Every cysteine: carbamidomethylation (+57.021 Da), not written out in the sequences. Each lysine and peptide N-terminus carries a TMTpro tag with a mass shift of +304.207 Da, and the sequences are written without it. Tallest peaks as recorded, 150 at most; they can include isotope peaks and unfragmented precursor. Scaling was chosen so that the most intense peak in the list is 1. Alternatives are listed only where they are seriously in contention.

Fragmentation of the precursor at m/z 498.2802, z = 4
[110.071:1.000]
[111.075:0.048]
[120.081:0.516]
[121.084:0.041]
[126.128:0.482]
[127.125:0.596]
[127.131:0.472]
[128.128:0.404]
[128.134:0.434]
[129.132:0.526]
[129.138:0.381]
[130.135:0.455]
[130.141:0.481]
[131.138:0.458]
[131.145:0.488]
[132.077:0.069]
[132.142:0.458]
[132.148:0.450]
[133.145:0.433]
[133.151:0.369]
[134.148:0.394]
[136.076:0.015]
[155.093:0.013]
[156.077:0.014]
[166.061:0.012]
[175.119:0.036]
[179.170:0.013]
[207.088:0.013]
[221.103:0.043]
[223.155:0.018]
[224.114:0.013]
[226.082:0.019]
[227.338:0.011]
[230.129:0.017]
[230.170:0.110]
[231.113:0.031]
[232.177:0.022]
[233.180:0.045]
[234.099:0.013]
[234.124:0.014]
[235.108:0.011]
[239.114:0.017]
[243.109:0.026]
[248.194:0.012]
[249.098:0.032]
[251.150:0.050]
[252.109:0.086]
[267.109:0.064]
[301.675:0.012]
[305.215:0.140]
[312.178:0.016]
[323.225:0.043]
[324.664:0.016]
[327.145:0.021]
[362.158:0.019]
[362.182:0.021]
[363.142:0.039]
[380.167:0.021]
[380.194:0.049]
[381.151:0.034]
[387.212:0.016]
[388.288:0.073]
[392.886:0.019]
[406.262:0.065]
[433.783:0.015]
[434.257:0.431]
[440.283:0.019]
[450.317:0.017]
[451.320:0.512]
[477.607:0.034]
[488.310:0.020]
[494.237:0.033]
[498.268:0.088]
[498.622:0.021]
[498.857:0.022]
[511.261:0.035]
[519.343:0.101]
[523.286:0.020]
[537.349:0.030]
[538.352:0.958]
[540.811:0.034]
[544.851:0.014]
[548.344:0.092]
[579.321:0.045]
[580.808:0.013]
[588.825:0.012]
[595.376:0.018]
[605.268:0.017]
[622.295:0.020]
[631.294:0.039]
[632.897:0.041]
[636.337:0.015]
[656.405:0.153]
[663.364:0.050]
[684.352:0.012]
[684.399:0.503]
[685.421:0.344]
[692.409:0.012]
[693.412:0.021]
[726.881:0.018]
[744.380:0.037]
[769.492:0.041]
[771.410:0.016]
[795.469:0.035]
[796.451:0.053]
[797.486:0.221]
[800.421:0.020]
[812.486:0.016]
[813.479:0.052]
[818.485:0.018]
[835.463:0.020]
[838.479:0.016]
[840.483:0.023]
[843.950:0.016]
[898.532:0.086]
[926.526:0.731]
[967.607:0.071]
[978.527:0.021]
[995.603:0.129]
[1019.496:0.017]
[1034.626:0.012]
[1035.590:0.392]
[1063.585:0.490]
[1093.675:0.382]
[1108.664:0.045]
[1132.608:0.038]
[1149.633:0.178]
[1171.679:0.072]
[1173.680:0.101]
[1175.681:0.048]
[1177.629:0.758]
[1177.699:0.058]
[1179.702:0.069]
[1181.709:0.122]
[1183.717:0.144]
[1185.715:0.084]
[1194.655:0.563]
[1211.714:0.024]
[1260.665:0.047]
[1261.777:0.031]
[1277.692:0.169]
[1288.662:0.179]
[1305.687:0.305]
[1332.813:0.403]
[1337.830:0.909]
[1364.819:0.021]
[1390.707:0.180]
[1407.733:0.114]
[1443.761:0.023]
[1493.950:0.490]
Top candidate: ELHLEHNQFSK
Estimated confidence: 0.99
Formula: C77[13C]14H142N20[15N]4O25; Calculated mass: 1989.0929 Da; Mass error: -0.6 ppm; Share of listed intensity explained: 74%; Bond coverage: 10 of 10; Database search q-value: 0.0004; Precursor neutral mass: 1989.092 Da; Order not fixed by the main ion series: none
What each peak is: 451.320 y1, 538.352 y2, 685.421 y3, 813.479 y4, 1443.761 y9, 434.257 b1, 684.399 b3, 797.486 b4, 926.526 b5, 1063.585 b6, 1177.629 b7, 1305.687 b8, 726.881 b9^2+, 795.469 y4-18, 796.451 y4-17, 523.286 b6-18^2+, 580.808 b7-17^2+, 1288.662 b8-17, 406.262 a1, 519.343 a2, 656.405 a3, 769.492 a4, 898.532 a5, 1035.590 a6, 1149.633 a7, 1277.692 a8, 223.155 int LH-28, 224.114 int HN-28, 235.108 int FS, 239.114 int EH-28, 243.109 int NQ, 249.098 int EH-18, 251.150 int LH, 252.109 int HN, 267.109 int EH, 362.182 int HLE-18, 363.142 int EHN-18, 380.167 int HNQ, 380.194 int HLE, 381.151 int EHN, 494.237 int LEHN, 110.071 imm H, 120.081 imm F, 305.215 whole tag, 126.128 reporter ion, 127.125 reporter ion, 127.131 reporter ion, 128.128 reporter ion, 128.134 reporter ion, 129.132 reporter ion, 129.138 reporter ion, 130.135 reporter ion, 130.141 reporter ion, 131.138 reporter ion, 131.145 reporter ion, 132.142 reporter ion, 132.148 reporter ion, 133.145 reporter ion, 133.151 reporter ion, 134.148 reporter ion, 111.075 imm H 13C, 121.084 imm F 13C

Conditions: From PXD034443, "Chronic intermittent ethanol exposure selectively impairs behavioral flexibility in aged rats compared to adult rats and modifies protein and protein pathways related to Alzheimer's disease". organism=Rattus norvegicus. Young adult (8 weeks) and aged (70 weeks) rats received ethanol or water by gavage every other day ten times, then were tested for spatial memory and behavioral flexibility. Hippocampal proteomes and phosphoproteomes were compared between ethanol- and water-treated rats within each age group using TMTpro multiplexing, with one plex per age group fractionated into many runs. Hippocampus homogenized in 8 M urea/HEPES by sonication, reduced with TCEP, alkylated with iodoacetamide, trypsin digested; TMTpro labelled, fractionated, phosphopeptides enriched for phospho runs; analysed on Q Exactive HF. Conditions of this sample: material: hippocampus; time: young adult (8 weeks old at start); tmt mix: ethanol gavage and water gavage rats; fraction: 1. Protease: trypsin. The instrument in this experiment was Q Exactive HF.